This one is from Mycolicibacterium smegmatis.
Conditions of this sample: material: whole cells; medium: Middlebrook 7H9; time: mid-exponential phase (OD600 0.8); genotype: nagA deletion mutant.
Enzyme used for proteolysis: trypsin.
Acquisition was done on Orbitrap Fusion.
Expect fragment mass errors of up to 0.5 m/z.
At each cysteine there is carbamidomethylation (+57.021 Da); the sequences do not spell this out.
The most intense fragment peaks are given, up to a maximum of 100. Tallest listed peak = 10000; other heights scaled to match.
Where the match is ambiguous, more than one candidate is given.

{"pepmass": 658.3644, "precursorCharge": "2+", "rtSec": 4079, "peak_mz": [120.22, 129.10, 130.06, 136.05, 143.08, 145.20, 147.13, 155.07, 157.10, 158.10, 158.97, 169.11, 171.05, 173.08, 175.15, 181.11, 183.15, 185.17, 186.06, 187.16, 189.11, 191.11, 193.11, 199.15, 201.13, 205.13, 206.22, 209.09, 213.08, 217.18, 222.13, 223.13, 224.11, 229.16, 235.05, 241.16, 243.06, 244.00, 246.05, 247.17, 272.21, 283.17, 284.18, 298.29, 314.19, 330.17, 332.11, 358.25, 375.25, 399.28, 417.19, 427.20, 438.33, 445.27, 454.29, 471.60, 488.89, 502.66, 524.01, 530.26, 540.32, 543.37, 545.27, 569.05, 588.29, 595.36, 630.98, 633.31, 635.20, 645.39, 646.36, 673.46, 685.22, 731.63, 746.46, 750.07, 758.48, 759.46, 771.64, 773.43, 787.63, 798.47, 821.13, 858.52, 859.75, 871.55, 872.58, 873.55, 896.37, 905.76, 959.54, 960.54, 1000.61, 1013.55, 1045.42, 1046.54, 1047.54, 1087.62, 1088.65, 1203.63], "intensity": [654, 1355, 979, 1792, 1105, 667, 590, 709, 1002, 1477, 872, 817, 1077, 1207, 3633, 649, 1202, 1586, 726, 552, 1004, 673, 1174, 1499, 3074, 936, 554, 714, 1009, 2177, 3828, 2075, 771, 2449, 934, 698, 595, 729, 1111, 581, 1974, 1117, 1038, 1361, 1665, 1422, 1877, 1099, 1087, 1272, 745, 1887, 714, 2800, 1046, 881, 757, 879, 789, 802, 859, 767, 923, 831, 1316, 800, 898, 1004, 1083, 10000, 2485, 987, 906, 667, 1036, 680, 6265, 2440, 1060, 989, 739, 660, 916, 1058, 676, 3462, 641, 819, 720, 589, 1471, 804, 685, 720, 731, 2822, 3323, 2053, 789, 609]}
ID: LDSELIGNVSIR
Est. probability: 99%
Competing matches: nothing close
Molecular formula: C56H98N16O20 | Calculated mass: 1314.7143 Da | Precursor error: -0.1 ppm | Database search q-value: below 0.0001 | Measured neutral mass: 1314.714 Da | Order taken from the database: L1-D2, N8-V9, S10-I11
Annotation: y1-H2O (157.10) | y1-NH3 (158.10) | y1 (175.15) | a2 (201.13) | b2 (229.16) | y3-NH3 (358.25) | y3 (375.25) | a4 (417.19) | b4-H2O (427.20) | b4 (445.27) | a5 (530.26) | b5-H2O (540.32) | y5 (588.29) | y6 (645.39) | y6 iso1 (646.36) | y7 (758.48) | y7 iso1 (759.46) | y8 (871.55) | y8 iso1 (872.58) | y9 (1000.61) | y10 (1087.62) | y10 iso1 (1088.65)